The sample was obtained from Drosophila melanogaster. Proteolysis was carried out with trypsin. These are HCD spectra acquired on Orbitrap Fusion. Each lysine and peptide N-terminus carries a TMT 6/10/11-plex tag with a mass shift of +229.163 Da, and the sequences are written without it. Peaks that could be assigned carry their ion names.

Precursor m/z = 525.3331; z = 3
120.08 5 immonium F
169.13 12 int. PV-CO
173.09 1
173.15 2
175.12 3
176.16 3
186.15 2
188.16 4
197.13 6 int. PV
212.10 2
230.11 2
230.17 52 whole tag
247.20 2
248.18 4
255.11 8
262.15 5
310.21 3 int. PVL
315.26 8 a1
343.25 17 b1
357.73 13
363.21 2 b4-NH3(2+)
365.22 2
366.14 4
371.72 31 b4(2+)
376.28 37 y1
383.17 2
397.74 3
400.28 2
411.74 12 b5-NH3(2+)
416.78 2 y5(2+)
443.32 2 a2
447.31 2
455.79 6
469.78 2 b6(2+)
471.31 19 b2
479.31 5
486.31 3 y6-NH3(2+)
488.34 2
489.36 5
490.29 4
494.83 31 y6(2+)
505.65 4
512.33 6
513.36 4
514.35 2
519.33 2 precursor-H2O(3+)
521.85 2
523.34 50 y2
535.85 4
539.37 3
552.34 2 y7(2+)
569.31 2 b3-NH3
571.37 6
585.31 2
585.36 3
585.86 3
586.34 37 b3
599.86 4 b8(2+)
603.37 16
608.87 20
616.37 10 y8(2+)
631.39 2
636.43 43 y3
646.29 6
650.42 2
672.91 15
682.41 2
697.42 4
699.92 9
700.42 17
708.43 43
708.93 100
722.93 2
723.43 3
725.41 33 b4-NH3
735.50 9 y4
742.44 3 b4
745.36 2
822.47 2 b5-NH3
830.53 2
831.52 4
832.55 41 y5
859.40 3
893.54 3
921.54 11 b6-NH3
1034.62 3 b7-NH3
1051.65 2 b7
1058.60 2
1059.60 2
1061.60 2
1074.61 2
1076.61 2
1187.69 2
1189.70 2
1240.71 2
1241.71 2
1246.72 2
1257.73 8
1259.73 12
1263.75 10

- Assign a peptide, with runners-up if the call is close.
  #1 LQDRPVLFK, very strong

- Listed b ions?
  b1, b2, b3, b4, b6, b7 and b8.

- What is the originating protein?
  Conserved oligomeric Golgi complex subunit 6 (Cog6, Q9V564), residues 233 to 241.

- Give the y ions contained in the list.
  y1, y2, y3, y4, y5, y6, y7 and y8.